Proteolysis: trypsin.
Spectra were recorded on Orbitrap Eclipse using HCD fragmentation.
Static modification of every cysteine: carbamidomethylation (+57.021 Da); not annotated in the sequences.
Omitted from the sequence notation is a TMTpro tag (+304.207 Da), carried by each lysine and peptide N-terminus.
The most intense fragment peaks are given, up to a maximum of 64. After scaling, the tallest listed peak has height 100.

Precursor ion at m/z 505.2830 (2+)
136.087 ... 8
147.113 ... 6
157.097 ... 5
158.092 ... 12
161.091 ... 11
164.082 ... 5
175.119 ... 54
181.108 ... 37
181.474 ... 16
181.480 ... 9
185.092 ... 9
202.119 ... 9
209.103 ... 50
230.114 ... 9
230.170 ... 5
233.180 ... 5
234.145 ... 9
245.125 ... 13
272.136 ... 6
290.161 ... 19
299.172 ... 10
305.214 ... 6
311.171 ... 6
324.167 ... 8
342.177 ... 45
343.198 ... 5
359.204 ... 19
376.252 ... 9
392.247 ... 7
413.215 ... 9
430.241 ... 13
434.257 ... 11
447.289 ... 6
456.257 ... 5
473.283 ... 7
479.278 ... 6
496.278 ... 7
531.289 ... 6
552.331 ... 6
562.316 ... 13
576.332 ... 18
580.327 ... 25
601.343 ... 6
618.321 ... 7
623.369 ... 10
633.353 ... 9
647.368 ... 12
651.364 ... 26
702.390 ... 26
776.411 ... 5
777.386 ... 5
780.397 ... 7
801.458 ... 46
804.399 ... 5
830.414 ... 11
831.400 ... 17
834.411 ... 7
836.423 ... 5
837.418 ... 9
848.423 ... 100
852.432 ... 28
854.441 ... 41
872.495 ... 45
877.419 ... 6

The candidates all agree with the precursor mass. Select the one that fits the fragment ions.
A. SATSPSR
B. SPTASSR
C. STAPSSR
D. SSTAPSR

The answer is D. Matched b and y fragment ions: 5 for A, 3 for B, 3 for C and 9 for D.

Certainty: 99%
Labelled peaks: y1-NH3 = 158.092, y1 = 175.119, y2-NH3 = 245.125, tag ion = 305.214, y3-NH3 = 342.177, y3 = 359.204, b1 = 392.247, y4-NH3 = 413.215, y4 = 430.241, b2 = 479.278, precursor-H2O²⁺ = 496.278, y5 = 531.289, a3 = 552.331, b3-H2O = 562.316, b3 = 580.327, y6 = 618.321, a4 = 623.369, b4-H2O = 633.353, b4 = 651.364